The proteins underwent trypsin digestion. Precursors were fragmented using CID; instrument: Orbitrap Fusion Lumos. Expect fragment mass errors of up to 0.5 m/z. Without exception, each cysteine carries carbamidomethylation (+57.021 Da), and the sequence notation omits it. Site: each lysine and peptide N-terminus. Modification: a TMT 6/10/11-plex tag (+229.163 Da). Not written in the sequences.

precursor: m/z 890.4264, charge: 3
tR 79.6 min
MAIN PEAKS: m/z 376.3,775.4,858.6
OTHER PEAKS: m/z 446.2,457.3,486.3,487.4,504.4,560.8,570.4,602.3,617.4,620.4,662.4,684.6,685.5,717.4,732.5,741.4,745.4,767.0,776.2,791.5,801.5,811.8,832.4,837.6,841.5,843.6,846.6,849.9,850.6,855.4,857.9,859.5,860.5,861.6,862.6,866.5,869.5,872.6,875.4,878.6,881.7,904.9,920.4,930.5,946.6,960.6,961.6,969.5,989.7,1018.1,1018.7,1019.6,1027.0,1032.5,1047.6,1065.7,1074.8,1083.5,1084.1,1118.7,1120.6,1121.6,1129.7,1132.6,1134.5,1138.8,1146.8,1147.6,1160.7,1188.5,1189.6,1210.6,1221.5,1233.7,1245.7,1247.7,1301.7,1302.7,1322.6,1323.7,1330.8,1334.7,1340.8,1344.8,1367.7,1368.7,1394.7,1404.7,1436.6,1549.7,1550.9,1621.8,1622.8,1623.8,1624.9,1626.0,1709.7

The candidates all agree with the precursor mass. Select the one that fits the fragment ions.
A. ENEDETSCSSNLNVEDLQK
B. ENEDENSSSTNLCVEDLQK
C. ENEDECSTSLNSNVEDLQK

B.

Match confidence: 99%
Explained peaks:
376.3  y1
487.4  y2-NH3
504.4  y2
617.4  y3
732.5  y4
775.4  b12++
843.6  y5-H2O
861.6  y5
862.6  y5 isotope
904.9  b14++
960.6  y6
961.6  y6 isotope
969.5  b15++
1018.1  b16-H2O++
1027.0  b16++
1083.5  b17++
1120.6  y7
1121.6  y7 isotope
1134.5  b8
1221.5  b9
1322.6  b10
1323.7  b10 isotope
1436.6  b11
1549.7  b12
1550.9  b12 isotope